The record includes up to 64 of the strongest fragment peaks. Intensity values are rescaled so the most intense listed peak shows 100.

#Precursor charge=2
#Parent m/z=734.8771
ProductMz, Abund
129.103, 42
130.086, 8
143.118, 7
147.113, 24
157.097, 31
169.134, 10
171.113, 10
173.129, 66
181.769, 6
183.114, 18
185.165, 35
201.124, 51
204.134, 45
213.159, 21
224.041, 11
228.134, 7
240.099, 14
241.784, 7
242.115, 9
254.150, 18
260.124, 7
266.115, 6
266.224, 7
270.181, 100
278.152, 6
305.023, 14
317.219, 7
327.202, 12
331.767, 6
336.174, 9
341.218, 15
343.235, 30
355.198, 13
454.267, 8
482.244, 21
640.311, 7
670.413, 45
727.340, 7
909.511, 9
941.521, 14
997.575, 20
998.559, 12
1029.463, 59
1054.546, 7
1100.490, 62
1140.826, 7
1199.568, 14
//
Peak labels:
  147.113 y1 +K
  278.152 y2 +M
  482.244 y4 +FG
  640.311 y6 +SA
  727.340 y7 +S
  1029.463 y10 +STN
  1100.490 y11 +A
  1199.568 y12 +V
  157.097 b2 +GV
  270.181 b3 +I
  130.086 y1-NH3
  129.103 a2
  260.124 AST internal
Call: GVIVASTNSSAFGMK
Probability: 0.99
Lower-ranked matches: none found
Modified residues: none | Formula: C63H105N17O21S | Calculated monoisotopic mass: 1467.7392 Da | Cleavages seen: 9 of 14 | Protein's organism: Bacillus subtilis | Residues whose order the peaks leave open: G1-V2, S6-N8, S10-A11, F12-G13

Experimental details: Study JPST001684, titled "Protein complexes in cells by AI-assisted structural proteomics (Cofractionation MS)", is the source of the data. Sample origin: Bacillus subtilis subsp. subtilis str. 168. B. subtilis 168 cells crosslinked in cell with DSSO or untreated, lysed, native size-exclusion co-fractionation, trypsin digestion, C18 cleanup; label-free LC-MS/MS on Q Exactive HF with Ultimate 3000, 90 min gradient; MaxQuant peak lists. Recorded for this sample: strain: 168. Peptides were generated by digestion with trypsin.